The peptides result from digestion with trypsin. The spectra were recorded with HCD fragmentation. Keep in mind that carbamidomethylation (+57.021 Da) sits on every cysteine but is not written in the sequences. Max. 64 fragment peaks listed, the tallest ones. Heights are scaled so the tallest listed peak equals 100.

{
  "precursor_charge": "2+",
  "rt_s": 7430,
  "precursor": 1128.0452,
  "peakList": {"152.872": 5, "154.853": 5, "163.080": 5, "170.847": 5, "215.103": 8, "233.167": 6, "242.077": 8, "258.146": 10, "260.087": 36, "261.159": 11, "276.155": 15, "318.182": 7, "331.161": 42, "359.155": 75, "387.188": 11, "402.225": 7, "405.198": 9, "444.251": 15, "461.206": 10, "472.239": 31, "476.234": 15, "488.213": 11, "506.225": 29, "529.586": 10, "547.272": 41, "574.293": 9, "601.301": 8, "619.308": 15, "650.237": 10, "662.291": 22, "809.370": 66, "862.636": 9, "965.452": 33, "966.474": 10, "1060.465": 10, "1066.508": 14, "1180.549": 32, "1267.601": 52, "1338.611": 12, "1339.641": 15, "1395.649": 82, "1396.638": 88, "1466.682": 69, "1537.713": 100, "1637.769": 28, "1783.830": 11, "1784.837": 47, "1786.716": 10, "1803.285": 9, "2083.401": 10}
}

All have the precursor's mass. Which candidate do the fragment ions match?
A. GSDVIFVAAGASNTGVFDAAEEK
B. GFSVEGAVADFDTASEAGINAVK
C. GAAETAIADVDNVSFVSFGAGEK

Candidate A: GSDVIFVAAGASNTGVFDAAEEK.

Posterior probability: 0.99
Labelled peaks: 215.103: int(DV), 233.167: int(IF-28), 242.077: b3-18, 258.146: y2-18, 260.087: b3, 261.159: int(IF), 276.155: y2, 318.182: int(FVA), 331.161: a4, 359.155: b4, 387.188: y3-18, 405.198: y3, 472.239: b5, 476.234: y4, 547.272: y5, 601.301: b6-18, 619.308: b6, 662.291: y6, 809.370: y7, 965.452: y9, 1066.508: y10, 1180.549: y11, 1338.611: y13, 1395.649: y14, 1466.682: y15, 1537.713: y16, 1783.830: y18